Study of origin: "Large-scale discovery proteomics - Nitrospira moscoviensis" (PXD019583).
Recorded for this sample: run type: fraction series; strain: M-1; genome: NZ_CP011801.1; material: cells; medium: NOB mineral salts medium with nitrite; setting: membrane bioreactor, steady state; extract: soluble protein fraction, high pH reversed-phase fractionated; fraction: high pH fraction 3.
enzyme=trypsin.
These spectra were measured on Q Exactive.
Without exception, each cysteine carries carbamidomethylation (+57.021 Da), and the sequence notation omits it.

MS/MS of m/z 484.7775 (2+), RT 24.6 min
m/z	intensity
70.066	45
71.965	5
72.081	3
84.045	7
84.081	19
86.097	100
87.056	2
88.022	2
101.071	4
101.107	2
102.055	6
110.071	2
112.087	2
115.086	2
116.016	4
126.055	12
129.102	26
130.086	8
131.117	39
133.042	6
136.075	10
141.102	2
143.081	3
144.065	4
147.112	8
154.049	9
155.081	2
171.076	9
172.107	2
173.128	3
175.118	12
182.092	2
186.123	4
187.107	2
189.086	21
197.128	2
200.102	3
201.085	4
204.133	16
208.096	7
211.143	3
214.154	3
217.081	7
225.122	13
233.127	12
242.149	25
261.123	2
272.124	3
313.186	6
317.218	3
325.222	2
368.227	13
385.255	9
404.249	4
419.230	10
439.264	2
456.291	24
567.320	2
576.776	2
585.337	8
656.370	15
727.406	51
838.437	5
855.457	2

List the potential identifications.
LQAAEAPLR
Est. probability: 0.99

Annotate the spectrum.
70.066 -> immonium P | 84.045 -> immonium E-H2O | 86.097 -> immonium L/I | 101.071 -> immonium Q | 102.055 -> immonium E | 112.087 -> immonium R-NH3 | 115.086 -> internal AA-CO | 143.081 -> internal AA | 172.107 -> internal QA-CO | 175.118 -> y_1 | 200.102 -> internal QA | 201.085 -> internal AE | 211.143 -> internal PL | 214.154 -> a_2 | 225.122 -> b_2-NH3 | 242.149 -> b_2 | 272.124 -> internal AAE | 313.186 -> b_3 | 368.227 -> y_3-NH3 | 385.255 -> y_3 | 419.230 -> y_8-H2O(2+) | 439.264 -> y_4-NH3 | 456.291 -> y_4 | 567.320 -> y_5-H2O | 585.337 -> y_5 | 656.370 -> y_6 | 727.406 -> y_7 | 838.437 -> y_8-NH3 | 855.457 -> y_8

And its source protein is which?
Uncharacterized protein (NITMOv2_0848, A0A0K2G8J3), residues 32 to 40.

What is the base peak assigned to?
The ion observed at m/z 86.097 is immonium L/I. It represents the immonium ion of leucine or isoleucine.

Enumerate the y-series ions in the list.
y1, y3, y4, y5, y6, y7 and y8.